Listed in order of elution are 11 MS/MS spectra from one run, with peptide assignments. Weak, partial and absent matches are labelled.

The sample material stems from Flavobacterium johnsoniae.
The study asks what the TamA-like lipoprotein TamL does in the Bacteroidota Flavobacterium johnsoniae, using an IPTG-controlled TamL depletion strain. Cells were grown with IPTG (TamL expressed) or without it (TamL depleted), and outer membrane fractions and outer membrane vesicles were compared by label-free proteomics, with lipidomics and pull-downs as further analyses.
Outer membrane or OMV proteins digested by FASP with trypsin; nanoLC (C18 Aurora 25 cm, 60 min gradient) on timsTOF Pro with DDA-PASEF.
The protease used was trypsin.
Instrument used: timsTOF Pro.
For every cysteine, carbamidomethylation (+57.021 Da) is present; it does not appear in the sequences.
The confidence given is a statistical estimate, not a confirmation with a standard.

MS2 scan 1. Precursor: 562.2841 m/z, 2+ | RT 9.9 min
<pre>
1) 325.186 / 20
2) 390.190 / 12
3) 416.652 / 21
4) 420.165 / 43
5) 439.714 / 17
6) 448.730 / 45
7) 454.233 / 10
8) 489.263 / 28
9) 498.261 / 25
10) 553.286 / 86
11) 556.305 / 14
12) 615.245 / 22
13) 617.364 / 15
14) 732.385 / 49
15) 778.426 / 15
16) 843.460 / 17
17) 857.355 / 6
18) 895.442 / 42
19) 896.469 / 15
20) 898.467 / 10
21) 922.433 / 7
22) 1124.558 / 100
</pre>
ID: EVYDKVNEK
Reliability: 99%
Could also be: none close
Species: Flavobacterium johnsoniae
Peak annotations: y7-NH3++ = 439.714, y4+ = 489.263, precursor-H2O++ = 553.286, y5+ = 617.364, y6+ = 732.385, y7+ = 895.442

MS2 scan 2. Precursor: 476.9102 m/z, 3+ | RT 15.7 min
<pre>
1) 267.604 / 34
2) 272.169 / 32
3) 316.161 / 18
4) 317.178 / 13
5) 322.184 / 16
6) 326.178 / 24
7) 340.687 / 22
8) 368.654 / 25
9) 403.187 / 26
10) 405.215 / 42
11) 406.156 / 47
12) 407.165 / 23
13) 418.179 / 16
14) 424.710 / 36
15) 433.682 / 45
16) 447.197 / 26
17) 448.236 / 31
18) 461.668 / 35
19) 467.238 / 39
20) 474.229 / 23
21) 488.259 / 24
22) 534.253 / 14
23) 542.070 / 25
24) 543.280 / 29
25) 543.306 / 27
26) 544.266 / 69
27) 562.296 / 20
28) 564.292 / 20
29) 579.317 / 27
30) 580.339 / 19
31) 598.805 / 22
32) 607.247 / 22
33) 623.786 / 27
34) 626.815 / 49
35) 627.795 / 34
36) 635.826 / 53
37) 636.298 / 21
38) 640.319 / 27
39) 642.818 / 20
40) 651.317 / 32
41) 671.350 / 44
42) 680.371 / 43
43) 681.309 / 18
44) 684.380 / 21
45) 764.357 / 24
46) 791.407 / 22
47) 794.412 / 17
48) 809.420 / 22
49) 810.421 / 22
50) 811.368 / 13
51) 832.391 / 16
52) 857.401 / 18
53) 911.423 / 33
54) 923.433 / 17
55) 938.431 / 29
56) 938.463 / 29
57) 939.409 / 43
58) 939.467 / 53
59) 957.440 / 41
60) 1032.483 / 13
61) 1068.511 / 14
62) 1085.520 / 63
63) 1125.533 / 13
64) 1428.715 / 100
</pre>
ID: SAGKFEETRFEK
Reliability: 99%
Could also be: none close
Species: Flavobacterium johnsoniae
Peak annotations: b4-H2O+ = 326.178, y5++ = 340.687, y6++ = 405.215, b5-NH3+ = 474.229, y8-H2O++ = 534.253, y4-NH3+ = 562.296, y4+ = 579.317, y9-NH3++ = 598.805, y10-H2O++ = 626.815, y10++ = 635.826, y11++ = 671.350, y5+ = 680.371, y6-H2O+ = 791.407, y6+ = 809.420, y6+ iso1 = 810.421, b8-H2O+ = 832.391, y7+ = 938.463, y8-NH3+ = 1068.511, y8+ = 1085.520, precursor+ = 1428.715

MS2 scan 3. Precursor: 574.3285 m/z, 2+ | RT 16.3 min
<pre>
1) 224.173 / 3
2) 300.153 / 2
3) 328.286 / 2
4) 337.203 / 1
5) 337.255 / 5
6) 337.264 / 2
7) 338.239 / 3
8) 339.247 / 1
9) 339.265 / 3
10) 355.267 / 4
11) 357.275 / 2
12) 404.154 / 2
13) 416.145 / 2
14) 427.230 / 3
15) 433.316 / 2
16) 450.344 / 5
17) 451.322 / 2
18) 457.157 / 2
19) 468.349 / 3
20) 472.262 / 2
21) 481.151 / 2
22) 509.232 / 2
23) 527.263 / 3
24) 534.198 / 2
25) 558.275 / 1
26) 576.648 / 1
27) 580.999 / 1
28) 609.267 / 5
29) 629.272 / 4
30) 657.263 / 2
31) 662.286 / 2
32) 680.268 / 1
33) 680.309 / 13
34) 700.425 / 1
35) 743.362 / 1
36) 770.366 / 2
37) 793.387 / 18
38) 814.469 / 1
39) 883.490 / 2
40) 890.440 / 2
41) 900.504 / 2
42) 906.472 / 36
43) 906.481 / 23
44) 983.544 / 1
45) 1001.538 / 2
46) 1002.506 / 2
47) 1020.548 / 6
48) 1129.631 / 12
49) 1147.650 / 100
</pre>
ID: KILIACNSTK
Reliability: 99%
Could also be: none close
Species: Flavobacterium johnsoniae
Peak annotations: b2-H2O+ = 224.173, b3-H2O+ = 337.264, b3-NH3+ = 338.239, b3+ = 355.267, b4-H2O+ = 450.344, b4-NH3+ = 451.322, b4+ = 468.349, y5+ = 609.267, y6-H2O+ = 662.286, y6+ = 680.309, y7+ = 793.387, b8+ = 900.504, y8+ = 906.472, b9-H2O+ = 983.544, b9+ = 1001.538, precursor+ = 1147.650

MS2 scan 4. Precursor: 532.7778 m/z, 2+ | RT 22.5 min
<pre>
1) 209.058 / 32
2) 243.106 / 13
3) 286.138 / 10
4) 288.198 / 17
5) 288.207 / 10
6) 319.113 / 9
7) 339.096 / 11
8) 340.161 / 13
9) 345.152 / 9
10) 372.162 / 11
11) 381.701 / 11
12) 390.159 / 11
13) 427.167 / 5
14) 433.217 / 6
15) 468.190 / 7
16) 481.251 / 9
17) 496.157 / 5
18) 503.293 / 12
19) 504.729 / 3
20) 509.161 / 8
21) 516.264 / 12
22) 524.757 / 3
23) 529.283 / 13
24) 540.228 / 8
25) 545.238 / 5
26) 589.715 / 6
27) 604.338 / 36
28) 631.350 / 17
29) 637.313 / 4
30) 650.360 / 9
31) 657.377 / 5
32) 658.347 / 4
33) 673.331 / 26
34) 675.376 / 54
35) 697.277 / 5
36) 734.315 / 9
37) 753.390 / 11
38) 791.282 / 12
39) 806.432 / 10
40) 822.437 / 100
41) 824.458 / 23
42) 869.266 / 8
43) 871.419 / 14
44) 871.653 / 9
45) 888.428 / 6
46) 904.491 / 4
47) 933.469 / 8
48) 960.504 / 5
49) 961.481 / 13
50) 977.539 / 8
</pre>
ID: NQFATNTIR
Reliability: 99%
Could also be: none close
Peak annotations: b2+ = 243.106, y2+ = 288.207, b3-H2O+ = 372.162, y4+ = 503.293, b5-NH3+ = 545.238, y5+ = 604.338, y6-H2O+ = 657.377, y6-NH3+ = 658.347, y6+ = 675.376, y7+ = 822.437, y8-NH3+ = 933.469

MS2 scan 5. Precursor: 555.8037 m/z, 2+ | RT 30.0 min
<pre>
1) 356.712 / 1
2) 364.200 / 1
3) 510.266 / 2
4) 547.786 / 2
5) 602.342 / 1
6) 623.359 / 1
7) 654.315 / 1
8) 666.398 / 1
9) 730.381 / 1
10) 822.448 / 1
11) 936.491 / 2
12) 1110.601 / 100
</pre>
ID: (-17.03)-QRLELAQNR
Reliability: 90%
Could also be: none close
Species: Flavobacterium johnsoniae
Peak annotations: b3-NH3+ = 364.200, b4+ = 510.266, b5+ = 623.359, y6+ = 730.381, b7+ = 822.448, b8+ = 936.491, precursor+ = 1110.601

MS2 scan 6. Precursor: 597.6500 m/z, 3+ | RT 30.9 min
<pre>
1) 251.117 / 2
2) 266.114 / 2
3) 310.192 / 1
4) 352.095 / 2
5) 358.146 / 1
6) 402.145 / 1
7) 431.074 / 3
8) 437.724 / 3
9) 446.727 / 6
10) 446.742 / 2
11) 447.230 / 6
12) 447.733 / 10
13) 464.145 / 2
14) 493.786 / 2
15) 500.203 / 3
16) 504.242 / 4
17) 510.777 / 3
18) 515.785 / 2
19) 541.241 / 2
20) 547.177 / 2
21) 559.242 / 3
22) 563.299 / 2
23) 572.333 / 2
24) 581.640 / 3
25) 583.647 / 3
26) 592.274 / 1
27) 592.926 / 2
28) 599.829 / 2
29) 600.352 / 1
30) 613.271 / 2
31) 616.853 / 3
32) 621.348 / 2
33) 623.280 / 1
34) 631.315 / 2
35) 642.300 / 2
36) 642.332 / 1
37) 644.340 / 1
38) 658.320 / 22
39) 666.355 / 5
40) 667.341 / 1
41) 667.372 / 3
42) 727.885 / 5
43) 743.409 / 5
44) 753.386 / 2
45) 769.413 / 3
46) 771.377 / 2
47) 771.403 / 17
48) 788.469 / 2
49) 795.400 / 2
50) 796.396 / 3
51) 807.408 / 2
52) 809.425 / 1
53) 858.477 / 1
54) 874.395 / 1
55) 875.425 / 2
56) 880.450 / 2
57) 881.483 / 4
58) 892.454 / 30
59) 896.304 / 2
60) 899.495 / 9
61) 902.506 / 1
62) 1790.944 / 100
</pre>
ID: ESRGEVLKPETINYR
Reliability: 90%
Could also be: none close
Species: Flavobacterium johnsoniae
Peak annotations: y7-H2O++ = 437.724, y7++ = 446.727, y7++ iso1 = 447.230, y8++ = 510.777, b5-H2O+ = 541.241, b5+ = 559.242, b10++ = 563.299, y10++ = 616.853, b6+ = 658.320, y5+ = 666.355, a7+ = 743.409, b7-H2O+ = 753.386, b7+ = 771.403, y6+ = 795.400, y7-NH3+ = 875.425, b8-H2O+ = 881.483, y7+ = 892.454, b8+ = 899.495, precursor+ = 1790.944

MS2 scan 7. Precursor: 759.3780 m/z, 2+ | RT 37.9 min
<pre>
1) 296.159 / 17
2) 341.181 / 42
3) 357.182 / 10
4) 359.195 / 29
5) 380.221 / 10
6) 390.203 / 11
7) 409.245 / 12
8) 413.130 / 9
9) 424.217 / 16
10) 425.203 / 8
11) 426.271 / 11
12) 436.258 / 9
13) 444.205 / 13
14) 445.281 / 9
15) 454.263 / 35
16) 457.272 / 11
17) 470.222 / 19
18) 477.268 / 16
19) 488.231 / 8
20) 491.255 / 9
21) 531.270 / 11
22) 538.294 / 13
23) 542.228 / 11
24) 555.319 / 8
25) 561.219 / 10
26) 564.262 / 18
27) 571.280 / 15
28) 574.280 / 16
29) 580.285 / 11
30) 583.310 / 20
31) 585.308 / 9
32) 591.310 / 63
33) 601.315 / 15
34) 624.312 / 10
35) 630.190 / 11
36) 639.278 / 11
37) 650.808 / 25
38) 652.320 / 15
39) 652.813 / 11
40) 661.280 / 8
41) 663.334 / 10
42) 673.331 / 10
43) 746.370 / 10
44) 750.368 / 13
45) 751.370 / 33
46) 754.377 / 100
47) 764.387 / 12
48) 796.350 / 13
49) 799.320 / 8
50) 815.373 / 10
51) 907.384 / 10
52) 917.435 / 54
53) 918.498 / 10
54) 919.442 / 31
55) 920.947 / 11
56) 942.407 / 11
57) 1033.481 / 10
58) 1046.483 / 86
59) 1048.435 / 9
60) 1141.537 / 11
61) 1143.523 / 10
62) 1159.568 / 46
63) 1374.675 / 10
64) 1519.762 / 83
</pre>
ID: LSGTLEYYNTQTK
Reliability: 99%
Could also be: none close
Species: Flavobacterium johnsoniae
Peak annotations: b4-H2O+ = 341.181, b4+ = 359.195, b5-H2O+ = 454.263, y4+ = 477.268, internal YYNT = 542.228, y9-H2O++ = 571.280, y5-NH3+ = 574.280, y9++ = 580.285, b6-H2O+ = 583.310, y5+ = 591.310, b6+ = 601.315, y11-NH3++ = 650.808, b7-H2O+ = 746.370, precursor-H2O++ = 750.368, y6+ = 754.377, b7+ = 764.387, y7+ = 917.435, y8+ = 1046.483, y9-H2O+ = 1141.537, y9+ = 1159.568

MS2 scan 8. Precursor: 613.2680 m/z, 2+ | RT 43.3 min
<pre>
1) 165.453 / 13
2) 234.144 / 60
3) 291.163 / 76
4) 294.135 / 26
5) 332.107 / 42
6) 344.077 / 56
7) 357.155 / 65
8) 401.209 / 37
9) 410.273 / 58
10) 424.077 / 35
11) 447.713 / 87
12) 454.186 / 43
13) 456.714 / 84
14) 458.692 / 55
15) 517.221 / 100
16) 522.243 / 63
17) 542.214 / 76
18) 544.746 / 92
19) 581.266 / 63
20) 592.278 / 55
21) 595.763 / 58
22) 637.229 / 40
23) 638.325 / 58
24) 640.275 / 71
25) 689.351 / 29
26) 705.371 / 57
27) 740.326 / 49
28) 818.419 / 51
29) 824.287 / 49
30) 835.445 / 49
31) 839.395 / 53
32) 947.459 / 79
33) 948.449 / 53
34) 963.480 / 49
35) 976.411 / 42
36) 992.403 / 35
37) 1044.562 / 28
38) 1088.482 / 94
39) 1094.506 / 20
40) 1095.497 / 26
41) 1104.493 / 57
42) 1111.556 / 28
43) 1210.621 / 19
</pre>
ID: MM(+15.99)ENNWLGSK
Reliability: 60%
Could also be: M(+15.99)MENNWLGSK 30%
Peak annotations for the first candidate: y2+ = 234.144, y3+ = 291.163, y7+ = 818.419, y8+ = 947.459, b8+ = 992.403, y9+ = 1094.506

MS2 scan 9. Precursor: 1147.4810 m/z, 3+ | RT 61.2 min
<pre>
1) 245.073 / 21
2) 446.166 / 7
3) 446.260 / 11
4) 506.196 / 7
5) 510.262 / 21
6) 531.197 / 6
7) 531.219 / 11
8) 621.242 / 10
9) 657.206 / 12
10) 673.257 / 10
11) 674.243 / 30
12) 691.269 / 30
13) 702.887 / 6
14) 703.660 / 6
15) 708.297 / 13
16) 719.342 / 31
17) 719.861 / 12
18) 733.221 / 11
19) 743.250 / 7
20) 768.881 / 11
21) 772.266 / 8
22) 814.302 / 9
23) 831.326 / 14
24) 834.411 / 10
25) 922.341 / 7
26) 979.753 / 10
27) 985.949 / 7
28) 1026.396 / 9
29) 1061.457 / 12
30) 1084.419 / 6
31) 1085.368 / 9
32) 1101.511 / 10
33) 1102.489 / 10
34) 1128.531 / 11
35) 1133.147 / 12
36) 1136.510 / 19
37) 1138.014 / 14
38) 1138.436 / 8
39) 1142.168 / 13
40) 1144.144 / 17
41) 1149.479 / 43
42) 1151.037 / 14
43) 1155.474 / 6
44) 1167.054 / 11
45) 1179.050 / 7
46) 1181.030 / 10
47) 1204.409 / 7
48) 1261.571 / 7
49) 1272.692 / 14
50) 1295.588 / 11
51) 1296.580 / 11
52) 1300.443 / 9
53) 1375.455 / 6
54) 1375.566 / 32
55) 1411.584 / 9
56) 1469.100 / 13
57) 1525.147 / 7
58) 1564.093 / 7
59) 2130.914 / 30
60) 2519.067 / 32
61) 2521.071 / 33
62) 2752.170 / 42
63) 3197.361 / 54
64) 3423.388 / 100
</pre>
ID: DEFNNACACSAACSSGAMVFGDVNDKESEVAK
Reliability: 90%
Could also be: none close
Peak annotations: b2+ = 245.073, y4+ = 446.260, b4+ = 506.196, y9++ = 510.262, b6-H2O+ = 673.257, b6-NH3+ = 674.243, b6+ = 691.269, y13++ = 719.342, y14++ = 768.881, y15++ = 834.411, b8+ = 922.341, y22++ = 1136.510, y25++ = 1295.588, y26++ = 1375.566, y29++ = 1525.147, y24+ = 2519.067

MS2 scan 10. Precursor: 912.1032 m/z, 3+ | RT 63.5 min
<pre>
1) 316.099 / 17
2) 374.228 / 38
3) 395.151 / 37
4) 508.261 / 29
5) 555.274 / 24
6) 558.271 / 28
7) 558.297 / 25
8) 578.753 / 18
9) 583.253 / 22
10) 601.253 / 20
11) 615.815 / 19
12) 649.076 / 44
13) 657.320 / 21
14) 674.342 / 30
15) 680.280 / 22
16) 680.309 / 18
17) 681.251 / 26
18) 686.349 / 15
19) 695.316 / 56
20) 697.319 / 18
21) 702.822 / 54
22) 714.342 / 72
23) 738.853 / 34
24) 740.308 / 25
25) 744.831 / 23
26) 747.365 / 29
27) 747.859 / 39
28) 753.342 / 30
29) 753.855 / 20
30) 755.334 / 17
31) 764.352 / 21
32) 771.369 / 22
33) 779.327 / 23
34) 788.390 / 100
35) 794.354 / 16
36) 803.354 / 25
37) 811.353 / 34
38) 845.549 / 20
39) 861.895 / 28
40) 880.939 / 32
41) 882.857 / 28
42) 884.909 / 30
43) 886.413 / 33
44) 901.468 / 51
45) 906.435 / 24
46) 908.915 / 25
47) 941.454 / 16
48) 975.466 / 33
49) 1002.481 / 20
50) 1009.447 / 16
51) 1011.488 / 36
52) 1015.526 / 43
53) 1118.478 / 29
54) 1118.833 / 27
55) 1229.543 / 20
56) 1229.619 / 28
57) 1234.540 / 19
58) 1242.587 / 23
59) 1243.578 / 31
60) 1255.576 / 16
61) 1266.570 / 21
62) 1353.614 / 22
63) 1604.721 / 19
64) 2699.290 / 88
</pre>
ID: INDSGNINLDANYTDVNLNDGQNIK
Reliability: 90%
Could also be: none close
Species: Flavobacterium johnsoniae
Peak annotations: y9++ = 508.261, b6-H2O+ = 583.253, b6+ = 601.253, y6-NH3+ = 657.320, y6+ = 674.342, a7+ = 686.349, b7-NH3+ = 697.319, b7+ = 714.342, y13-NH3++ = 738.853, y13++ = 747.365, y7-NH3+ = 771.369, y7+ = 788.390, b8-NH3+ = 811.353, y8+ = 901.468, precursor-NH3+++ = 906.435, b9+ = 941.454, y18-NH3++ = 1002.481, y9+ = 1015.526, y11+ = 1229.619

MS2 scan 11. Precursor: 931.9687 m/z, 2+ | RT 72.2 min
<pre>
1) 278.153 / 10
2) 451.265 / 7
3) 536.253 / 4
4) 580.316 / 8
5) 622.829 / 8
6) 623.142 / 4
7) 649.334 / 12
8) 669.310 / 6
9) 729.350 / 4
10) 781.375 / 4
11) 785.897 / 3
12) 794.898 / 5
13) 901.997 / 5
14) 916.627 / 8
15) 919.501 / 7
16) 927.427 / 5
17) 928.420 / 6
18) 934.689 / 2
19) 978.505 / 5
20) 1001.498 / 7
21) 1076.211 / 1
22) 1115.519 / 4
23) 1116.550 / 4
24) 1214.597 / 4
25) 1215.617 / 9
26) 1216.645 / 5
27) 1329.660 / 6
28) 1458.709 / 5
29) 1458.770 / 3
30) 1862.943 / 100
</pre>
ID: LYQMIVDYEKELYR
Reliability: 90%
Could also be: none close
Species: Flavobacterium johnsoniae
Peak annotations: y3+ = 451.265, b4+ = 536.253, y4+ = 580.316, b5+ = 649.334, y8+ = 1115.519, y9+ = 1214.597, y11+ = 1458.709